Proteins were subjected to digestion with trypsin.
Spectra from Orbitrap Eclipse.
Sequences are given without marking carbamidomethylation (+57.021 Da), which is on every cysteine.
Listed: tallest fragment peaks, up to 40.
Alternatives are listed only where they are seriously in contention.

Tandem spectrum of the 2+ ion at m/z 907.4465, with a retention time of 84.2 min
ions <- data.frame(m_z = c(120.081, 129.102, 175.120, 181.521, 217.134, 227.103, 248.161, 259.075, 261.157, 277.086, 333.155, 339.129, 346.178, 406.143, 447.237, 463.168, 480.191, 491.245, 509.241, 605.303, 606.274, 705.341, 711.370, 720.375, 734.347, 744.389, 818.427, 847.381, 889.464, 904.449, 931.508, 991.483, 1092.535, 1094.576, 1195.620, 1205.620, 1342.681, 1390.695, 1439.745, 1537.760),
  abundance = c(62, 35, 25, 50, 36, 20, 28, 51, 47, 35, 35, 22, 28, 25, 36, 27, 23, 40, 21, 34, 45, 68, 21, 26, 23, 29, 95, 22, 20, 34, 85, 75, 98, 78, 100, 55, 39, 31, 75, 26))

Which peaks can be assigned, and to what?
248.161	y2+
491.245	y4+
606.274	y5+
705.341	y6+
818.427	y7+
931.508	y8+
1094.576	y9+
1195.620	y10+
1342.681	y11+
1439.745	y12+
720.375	y12++
129.102	y1-H2O+
711.370	y12-H2O++
346.178	int(PFT)
509.241	int(PFTY)
120.081	imm(F)

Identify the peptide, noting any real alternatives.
{"EGTSPFTYIIVDNETK": 0.99}

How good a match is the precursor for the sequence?
+0.2 ppm, based on a calculated m/z of 907.4464.

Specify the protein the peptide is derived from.
Carbohydrate kinase PfkB domain-containing protein (KIW84_061767, A0A9D4W3A8, Pisum sativum), residues 136 to 151.

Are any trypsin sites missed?
No missed cleavages.

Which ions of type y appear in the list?
y2, y4, y5, y6, y7, y8, y9, y10, y11 and y12.